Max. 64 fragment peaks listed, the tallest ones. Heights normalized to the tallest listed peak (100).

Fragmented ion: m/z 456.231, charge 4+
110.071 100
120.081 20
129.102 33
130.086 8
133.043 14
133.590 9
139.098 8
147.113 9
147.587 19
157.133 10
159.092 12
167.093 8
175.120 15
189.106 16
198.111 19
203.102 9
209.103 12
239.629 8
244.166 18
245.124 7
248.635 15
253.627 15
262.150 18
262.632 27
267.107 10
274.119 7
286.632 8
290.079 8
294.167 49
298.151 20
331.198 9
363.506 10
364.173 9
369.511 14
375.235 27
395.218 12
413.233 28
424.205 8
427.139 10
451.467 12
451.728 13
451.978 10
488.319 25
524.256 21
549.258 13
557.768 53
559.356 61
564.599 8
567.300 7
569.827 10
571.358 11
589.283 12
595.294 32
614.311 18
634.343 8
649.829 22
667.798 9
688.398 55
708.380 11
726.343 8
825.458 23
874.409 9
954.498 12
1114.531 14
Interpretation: RHTEAIC(cam)EHEALLSR
Conf.: 99%
Lower-ranked matches: nothing close
PTMs: carbamidomethylation on C7 | Formula: C75H124N26O25S | Monoisotopic mass: 1820.8952 Da | Intensity explained: 72% | Bond coverage: 13 of 14 | Neutral mass: 1820.895 Da
What each peak is: 175.120 [y1], 262.150 [y2], 375.235 [y3], 488.319 [y4], 559.356 [y5], 688.398 [y6], 825.458 [y7], 413.233 [y7²⁺], 954.498 [y8], 1114.531 [y9], 557.768 [y9²⁺], 614.311 [y10²⁺], 649.829 [y11²⁺], 294.167 [b2], 147.587 [b2²⁺], 395.218 [b3], 198.111 [b3²⁺], 524.256 [b4], 262.632 [b4²⁺], 595.294 [b5], 298.151 [b5²⁺], 708.380 [b6], 667.798 [b11²⁺], 245.124 [y2-NH3], 549.258 [y9-NH3²⁺], 189.106 [b3-H2O²⁺], 253.627 [b4-H2O²⁺], 567.300 [a5], 451.728 [prec-H2O⁴⁺], 451.978 [prec-NH3⁴⁺], 267.107 [int(EH)], 290.079 [int(C(cam)E)], 427.139 [int(C(cam)EH)], 110.071 [imm. H], 133.043 [imm. C(cam)]

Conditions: Conditions of this sample: run type: standard. The fragmentation method was HCD. No biological sample was used; the peptides were synthesised.